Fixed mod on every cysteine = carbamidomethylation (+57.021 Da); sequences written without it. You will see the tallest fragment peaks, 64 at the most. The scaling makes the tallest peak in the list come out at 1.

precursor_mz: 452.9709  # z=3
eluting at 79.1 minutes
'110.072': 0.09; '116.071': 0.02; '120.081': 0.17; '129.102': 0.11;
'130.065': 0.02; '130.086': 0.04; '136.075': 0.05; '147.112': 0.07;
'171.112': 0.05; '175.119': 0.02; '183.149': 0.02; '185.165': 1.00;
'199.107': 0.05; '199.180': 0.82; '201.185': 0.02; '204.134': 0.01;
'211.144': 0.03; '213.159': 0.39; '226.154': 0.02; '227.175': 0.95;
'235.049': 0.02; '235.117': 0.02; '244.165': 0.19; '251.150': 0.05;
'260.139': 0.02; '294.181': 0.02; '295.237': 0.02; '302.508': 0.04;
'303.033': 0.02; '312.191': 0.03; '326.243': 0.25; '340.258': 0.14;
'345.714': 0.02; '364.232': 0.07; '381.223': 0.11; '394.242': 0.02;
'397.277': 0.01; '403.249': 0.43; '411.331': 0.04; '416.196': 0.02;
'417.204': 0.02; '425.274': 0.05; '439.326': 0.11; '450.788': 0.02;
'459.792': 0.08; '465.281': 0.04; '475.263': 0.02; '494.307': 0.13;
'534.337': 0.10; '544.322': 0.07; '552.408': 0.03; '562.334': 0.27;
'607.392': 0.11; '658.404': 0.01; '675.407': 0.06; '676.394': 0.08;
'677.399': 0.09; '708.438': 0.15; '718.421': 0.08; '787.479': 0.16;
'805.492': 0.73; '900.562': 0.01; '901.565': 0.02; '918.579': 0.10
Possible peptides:
1. VILIIPTILHPK, confident, 99%
Mods: none
Formula: C67H117N15O14
Share of listed intensity explained: 88%
Bond coverage: 10 of 11
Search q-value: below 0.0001
Source protein: Glucose-methanol-choline oxidoreductase N-terminal domain-containing protein (A0A7M7G9C6)
Residues: 437-448
Precursor neutral mass: 1355.891 Da
Order not fixed by the main ion series: V1-I2
Peak labels:
'110.072': 0.09 (imm. H); '116.071': 0.02 (?); '120.081': 0.17 (?); '129.102': 0.11 (y1-H2O);
'130.065': 0.02 (?); '130.086': 0.04 (y1-NH3); '136.075': 0.05 (?); '147.112': 0.07 (y1);
'171.112': 0.05 (internal PT-CO); '175.119': 0.02 (?); '183.149': 0.02 (internal IP-CO); '185.165': 1.00 (a2);
'199.107': 0.05 (internal PT); '199.180': 0.82 (internal IL-CO); '201.185': 0.02 (?); '204.134': 0.01 (?);
'211.144': 0.03 (internal IP); '213.159': 0.39 (b2); '226.154': 0.02 (y2-H2O); '227.175': 0.95 (internal IL);
'235.049': 0.02 (?); '235.117': 0.02 (internal HP); '244.165': 0.19 (y2); '251.150': 0.05 (internal LH);
'260.139': 0.02 (?); '294.181': 0.02 (internal IPT-H2O); '295.237': 0.02 (?); '302.508': 0.04 (?);
'303.033': 0.02 (?); '312.191': 0.03 (internal IPT); '326.243': 0.25 (b3); '340.258': 0.14 (internal ILI);
'345.714': 0.02 (y6-H2O++); '364.232': 0.07 (internal ILH); '381.223': 0.11 (y3); '394.242': 0.02 (y7-H2O++);
'397.277': 0.01 (?); '403.249': 0.43 (y7++); '411.331': 0.04 (a4); '416.196': 0.02 (?);
'417.204': 0.02 (?); '425.274': 0.05 (internal IIPT); '439.326': 0.11 (b4); '450.788': 0.02 (y8-H2O++);
'459.792': 0.08 (y8++); '465.281': 0.04 (internal TILH); '475.263': 0.02 (?); '494.307': 0.13 (y4);
'534.337': 0.10 (?); '544.322': 0.07 (?); '552.408': 0.03 (b5); '562.334': 0.27 (internal PTILH);
'607.392': 0.11 (y5); '658.404': 0.01 (?); '675.407': 0.06 (?); '676.394': 0.08 (?);
'677.399': 0.09 (?); '708.438': 0.15 (y6); '718.421': 0.08 (?); '787.479': 0.16 (y7-H2O);
'805.492': 0.73 (y7); '900.562': 0.01 (y8-H2O); '901.565': 0.02 (?); '918.579': 0.10 (y8)

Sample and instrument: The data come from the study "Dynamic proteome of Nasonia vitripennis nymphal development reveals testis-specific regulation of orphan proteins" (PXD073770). Sampled organism(s): Nasonia vitripennis. Enzyme used for proteolysis: trypsin. Note that the instrument was Q Exactive HF.